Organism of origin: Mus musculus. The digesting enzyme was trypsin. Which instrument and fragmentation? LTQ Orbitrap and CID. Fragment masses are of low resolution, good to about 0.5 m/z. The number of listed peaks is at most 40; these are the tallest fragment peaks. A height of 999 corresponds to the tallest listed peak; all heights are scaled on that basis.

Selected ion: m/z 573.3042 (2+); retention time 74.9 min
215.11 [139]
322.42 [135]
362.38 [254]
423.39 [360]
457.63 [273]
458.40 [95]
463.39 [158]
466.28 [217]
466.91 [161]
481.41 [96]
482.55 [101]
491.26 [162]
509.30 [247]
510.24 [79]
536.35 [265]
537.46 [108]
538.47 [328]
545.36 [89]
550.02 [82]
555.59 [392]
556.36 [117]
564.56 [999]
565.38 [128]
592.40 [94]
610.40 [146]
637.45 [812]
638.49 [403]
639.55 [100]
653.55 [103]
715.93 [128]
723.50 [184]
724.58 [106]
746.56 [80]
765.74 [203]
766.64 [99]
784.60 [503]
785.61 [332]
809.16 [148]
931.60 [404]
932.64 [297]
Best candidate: VDFFTLTFR
Estimated probability: 99%
Chemical formula: C56H80N12O14
Calculated monoisotopic mass: 1144.5917 Da
Error: +1.9 ppm
Backbone bonds with an ion: 6 of 8
From protein: BAI1-associated protein 3 (Baiap3, Q80TT2)
What each peak is: 215.11 is b2+, 322.42 is y2+, 362.38 is b3+, 423.39 is y3+, 466.28 is y7++, 491.26 is b4-H2O+, 509.30 is b4+, 510.24 is b4+ iso1, 536.35 is y4+, 537.46 is y4+ iso1, 564.56 is precursor-H2O++, 592.40 is b5-H2O+, 610.40 is b5+, 637.45 is y5+, 638.49 is y5+ iso1, 723.50 is b6+, 724.58 is b6+ iso1, 784.60 is y6+, 785.61 is y6+ iso1, 931.60 is y7+, 932.64 is y7+ iso1